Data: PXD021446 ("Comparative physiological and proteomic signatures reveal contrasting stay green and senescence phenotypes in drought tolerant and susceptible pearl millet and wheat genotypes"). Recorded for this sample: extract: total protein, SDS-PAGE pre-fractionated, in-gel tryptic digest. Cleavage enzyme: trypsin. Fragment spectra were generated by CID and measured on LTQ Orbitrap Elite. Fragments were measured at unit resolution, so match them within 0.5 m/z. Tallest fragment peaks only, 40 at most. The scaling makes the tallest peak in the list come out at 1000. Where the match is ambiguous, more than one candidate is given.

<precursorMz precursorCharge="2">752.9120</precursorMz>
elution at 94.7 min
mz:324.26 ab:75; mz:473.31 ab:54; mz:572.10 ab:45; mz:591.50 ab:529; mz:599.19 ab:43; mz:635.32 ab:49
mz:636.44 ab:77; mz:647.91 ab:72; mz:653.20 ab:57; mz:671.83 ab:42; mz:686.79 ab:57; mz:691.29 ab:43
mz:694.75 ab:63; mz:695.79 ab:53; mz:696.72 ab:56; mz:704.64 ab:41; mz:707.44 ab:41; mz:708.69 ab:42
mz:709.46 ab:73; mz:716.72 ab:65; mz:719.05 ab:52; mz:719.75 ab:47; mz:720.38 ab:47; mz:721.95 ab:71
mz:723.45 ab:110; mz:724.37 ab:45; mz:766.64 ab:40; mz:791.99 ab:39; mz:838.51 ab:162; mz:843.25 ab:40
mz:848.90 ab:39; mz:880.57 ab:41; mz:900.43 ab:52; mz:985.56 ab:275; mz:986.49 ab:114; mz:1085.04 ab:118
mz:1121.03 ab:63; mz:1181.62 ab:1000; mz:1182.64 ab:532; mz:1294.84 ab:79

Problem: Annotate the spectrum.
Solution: b3 = 324.26; y5 = 473.31; y11²⁺ = 591.50; y6 = 636.44; y12²⁺ = 647.91; y7 = 723.45; y7+i = 724.37; y8 = 838.51; y9 = 985.56; y9+i = 986.49; y11 = 1181.62; y11+i = 1182.64; y12 = 1294.84

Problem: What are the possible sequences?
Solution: IPIPVFDSYGIGAR [99%]

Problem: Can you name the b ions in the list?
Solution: b3.

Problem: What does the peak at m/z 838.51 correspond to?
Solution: Peak at m/z 838.51, assigned y8: the last 8 residues (DSYGIGAR), charge 1+.

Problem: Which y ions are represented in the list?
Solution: y5, y6, y7, y8, y9, y11 and y12.